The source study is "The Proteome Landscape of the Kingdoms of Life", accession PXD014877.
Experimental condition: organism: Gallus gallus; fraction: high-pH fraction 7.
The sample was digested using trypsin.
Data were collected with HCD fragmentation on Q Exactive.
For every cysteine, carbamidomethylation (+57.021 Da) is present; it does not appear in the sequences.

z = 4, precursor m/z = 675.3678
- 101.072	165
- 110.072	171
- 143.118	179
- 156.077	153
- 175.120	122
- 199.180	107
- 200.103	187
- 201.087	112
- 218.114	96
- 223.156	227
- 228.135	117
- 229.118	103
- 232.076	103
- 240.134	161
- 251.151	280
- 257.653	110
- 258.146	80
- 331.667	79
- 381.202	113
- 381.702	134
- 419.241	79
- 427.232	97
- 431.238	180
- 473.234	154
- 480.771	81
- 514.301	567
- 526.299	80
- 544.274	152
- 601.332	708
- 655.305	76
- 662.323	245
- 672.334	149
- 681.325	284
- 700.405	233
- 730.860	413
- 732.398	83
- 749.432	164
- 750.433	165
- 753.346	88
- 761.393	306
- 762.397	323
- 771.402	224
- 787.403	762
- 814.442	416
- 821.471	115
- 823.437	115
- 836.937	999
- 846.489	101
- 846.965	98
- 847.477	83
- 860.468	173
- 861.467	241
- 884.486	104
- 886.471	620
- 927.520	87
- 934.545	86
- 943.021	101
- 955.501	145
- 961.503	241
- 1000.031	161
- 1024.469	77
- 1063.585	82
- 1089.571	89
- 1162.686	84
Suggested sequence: RPPAESDLAATDHVLVVINVSPLER 90%
Mods: none
Theoretical neutral mass: 2697.4450 Da
Error: -1.1 ppm
Bond coverage: 11 of 24
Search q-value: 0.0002
Protein's organism: Gallus gallus
Order not shown by the fragments: R1-D7, L8-H13, P22-E24
Peak labels: y(1)+ 175.120 | y(4)+ 514.301 | y(4)++ 257.653 | y(5)+ 601.332 | y(6)+ 700.405 | y(7)+ 814.442 | y(8)+ 927.520 | b(7)+ 753.346 | b(13)++ 681.325 | b(14)++ 730.860 | b(15)++ 787.403 | b(16)++ 836.937 | b(17)++ 886.471 | b(18)++ 943.021 | b(19)++ 1000.031 | int AE 201.087 | int IN 228.135 | int DL 229.118 | immonium H 110.072